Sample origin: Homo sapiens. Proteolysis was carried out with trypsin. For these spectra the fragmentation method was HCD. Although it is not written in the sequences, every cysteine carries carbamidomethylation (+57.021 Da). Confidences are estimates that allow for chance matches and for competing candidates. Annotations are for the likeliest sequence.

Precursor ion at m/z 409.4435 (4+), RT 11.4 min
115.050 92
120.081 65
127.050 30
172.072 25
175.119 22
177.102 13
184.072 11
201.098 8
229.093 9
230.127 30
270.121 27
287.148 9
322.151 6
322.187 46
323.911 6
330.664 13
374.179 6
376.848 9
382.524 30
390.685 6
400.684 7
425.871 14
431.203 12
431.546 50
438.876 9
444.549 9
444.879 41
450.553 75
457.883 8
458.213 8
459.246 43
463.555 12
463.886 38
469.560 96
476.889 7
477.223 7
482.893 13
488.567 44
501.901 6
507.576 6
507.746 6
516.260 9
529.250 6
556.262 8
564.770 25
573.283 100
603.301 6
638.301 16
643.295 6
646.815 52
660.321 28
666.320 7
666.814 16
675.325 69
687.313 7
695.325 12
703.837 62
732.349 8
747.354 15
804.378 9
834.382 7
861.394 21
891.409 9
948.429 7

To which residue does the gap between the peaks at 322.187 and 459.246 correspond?
The gap comes to 137.059. The residue that fits is histidine (H), residue mass 137.059.

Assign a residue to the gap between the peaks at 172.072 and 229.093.
Difference 57.021, in line with glycine (G) (residue mass 57.021).

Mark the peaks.
b2 = 115.050, imm F = 120.081, b3 = 172.072, y1 = 175.119, a4 = 201.098, b4 = 229.093, y3++ = 230.127, y4++ = 287.148, y5-NH3++ = 322.151, y2 = 322.187, y5++ = 330.664, y6++ = 374.179, y10+++ = 382.524, y8++ = 431.203, y11+++ = 431.546, y12+++ = 450.553, y3 = 459.246, y13+++ = 469.560, y14+++ = 488.567, y15+++ = 507.576, y9-NH3++ = 507.746, y9++ = 516.260, y4-NH3 = 556.262, y10-NH3++ = 564.770, y4 = 573.283, y11-NH3++ = 638.301, y5-NH3 = 643.295, y11++ = 646.815, y5 = 660.321, y12-H2O++ = 666.320, y12-NH3++ = 666.814, y12++ = 675.325, y13-NH3++ = 695.325, y13++ = 703.837, y14++ = 732.349, y6 = 747.354, y7 = 804.378, y8 = 861.394

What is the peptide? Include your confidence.
* GGGGGGFNR[+14.0157]GGSSNHFR - 99%

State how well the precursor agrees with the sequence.
The error is -0.6 ppm, given a calculated m/z of 409.4437.